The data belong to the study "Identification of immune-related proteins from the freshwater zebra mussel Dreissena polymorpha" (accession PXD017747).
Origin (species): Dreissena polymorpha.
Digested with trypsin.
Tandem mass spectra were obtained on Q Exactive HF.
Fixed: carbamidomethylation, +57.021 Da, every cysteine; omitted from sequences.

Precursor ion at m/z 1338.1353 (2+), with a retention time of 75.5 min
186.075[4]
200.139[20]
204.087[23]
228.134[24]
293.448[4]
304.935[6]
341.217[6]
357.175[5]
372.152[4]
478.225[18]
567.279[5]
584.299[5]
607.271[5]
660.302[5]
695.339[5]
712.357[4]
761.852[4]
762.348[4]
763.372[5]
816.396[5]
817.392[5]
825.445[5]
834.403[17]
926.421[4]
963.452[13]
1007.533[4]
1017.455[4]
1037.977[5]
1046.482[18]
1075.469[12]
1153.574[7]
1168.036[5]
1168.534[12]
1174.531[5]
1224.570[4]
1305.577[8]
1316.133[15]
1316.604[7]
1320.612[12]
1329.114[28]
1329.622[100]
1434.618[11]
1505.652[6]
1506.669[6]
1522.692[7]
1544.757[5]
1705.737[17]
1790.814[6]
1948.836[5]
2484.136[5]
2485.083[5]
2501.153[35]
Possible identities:
1) NILNEQLQAEAEMVEEARETSDR (confidence 0.99)
Theoretical neutral mass: 2674.2504 Da
Backbone bonds with an ion: 12 of 22
Residues whose order the peaks leave open: N1-I2, N4-E5, Q8-E10, A11-E15, T20-D22
Annotation:
200.139 a2
228.134 b2
341.217 b3
357.175 internal LNE
372.152 internal NEQ
478.225 y4
567.279 b5-NH3
584.299 b5
607.271 y5
695.339 b6-NH3
712.357 b6
761.852 y13(2+)
762.348 y13(2+) M+1
763.372 y6
816.396 y7-H2O
817.392 y7-NH3
825.445 b7
834.403 y7
963.452 y8
1007.533 b9-NH3
1037.977 y18-NH3(2+)
1046.482 y18(2+)
1075.469 y9-NH3
1153.574 b10
1168.036 y20(2+)
1168.534 y20(2+) M+1
1174.531 y10-NH3
1224.570 y21(2+)
1305.577 y11-NH3
1329.114 prec-H2O(2+)
1329.622 prec-NH3(2+)
1434.618 y12-NH3
1505.652 y13-NH3
1522.692 y13
1705.737 y15-NH3
2484.136 b22-NH3
2501.153 b22